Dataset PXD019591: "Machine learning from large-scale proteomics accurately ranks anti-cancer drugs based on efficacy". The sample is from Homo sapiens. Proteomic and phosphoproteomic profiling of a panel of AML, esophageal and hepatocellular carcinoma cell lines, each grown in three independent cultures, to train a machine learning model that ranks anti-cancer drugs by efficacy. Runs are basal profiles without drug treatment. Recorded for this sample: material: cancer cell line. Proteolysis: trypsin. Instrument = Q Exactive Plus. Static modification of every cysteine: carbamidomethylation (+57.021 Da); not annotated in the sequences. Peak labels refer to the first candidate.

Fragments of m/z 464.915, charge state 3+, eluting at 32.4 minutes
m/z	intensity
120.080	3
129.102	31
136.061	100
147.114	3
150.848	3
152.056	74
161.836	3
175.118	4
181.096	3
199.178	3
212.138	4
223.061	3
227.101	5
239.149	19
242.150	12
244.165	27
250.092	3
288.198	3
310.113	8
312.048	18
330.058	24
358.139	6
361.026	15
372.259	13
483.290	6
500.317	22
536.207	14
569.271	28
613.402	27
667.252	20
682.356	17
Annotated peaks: 147.11 y1 +K, 244.17 y2 +P, 372.26 y3 +K, 500.32 y4 +Q, 613.40 y5 +I, 310.11 b2 +KT[Phospho], 536.21 b4 +PE, 667.25 b5 +M, 129.10 y1-18, 483.29 y4-17, 242.15 y4-17^2+, 212.14 b2-98, 569.27 b5-98, 682.36 b6-98, 358.14 int(PEM)
ID: KT[Phospho]PEMIIQKPK
Certainty: 0.99
PTMs: phosphorylation on T2
Elemental formula: C59H106N15O19PS
Protein: Neuroblast differentiation-associated protein AHNAK (AHNAK, Q09666)
Residues: 489-499
Protein's organism: Homo sapiens
Observed mass: 1391.723 Da
Peptide ends: one end was not made by the enzyme
Order not fixed by the main ion series: K1-T2, P3-E4